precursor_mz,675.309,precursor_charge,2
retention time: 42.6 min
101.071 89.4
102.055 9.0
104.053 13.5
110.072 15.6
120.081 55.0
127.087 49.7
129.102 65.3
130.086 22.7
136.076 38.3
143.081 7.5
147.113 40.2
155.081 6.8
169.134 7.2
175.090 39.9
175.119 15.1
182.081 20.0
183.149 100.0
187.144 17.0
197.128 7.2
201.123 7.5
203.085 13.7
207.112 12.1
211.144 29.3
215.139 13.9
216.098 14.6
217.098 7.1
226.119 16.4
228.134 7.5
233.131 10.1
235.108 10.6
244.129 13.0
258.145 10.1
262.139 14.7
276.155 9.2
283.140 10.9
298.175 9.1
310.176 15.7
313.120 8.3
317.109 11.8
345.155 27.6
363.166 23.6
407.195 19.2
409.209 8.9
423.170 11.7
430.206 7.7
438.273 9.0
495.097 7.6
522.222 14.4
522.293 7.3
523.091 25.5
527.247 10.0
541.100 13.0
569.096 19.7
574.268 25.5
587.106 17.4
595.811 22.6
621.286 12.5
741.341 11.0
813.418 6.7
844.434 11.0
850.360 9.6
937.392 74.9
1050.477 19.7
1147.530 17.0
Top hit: AMPISNDVDMEK
Confidence: 99%
Close rivals: none
PTMs: none
Chemical formula: C55H92N14O21S2
Monoisotopic mass: 1348.6003 Da
Matched intensity: 34%
Backbone bonds with an ion: 9 of 11
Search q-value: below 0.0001
Interpreted peaks:
101.071 89.4 = ?
102.055 9.0 = imm(E)
104.053 13.5 = imm(M)
110.072 15.6 = ?
120.081 55.0 = ?
127.087 49.7 = ?
129.102 65.3 = y_1-H2O
130.086 22.7 = y_1-NH3
136.076 38.3 = ?
143.081 7.5 = ?
147.113 40.2 = y_1
155.081 6.8 = ?
169.134 7.2 = ?
175.090 39.9 = a_2
175.119 15.1 = ?
182.081 20.0 = ?
183.149 100.0 = ?
187.144 17.0 = ?
197.128 7.2 = ?
201.123 7.5 = ?
203.085 13.7 = b_2
207.112 12.1 = ?
211.144 29.3 = ?
215.139 13.9 = ?
216.098 14.6 = ?
217.098 7.1 = ?
226.119 16.4 = ?
228.134 7.5 = ?
233.131 10.1 = ?
235.108 10.6 = ?
244.129 13.0 = ?
258.145 10.1 = y_2-H2O
262.139 14.7 = ?
276.155 9.2 = y_2
283.140 10.9 = ?
298.175 9.1 = int. PIS
310.176 15.7 = ?
313.120 8.3 = ?
317.109 11.8 = int. SND
345.155 27.6 = ?
363.166 23.6 = ?
407.195 19.2 = y_3
409.209 8.9 = ?
423.170 11.7 = ?
430.206 7.7 = ?
438.273 9.0 = ?
495.097 7.6 = ?
522.222 14.4 = y_4
522.293 7.3 = ?
523.091 25.5 = ?
527.247 10.0 = int. PISND
541.100 13.0 = ?
569.096 19.7 = ?
574.268 25.5 = y_10++
587.106 17.4 = ?
595.811 22.6 = ?
621.286 12.5 = y_5
741.341 11.0 = ?
813.418 6.7 = ?
844.434 11.0 = ?
850.360 9.6 = y_7
937.392 74.9 = y_8
1050.477 19.7 = y_9
1147.530 17.0 = y_10

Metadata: Organism(s): Drosophila melanogaster. Digestion enzyme: trypsin. Tandem mass spectra were obtained on Q Exactive by means of HCD fragmentation.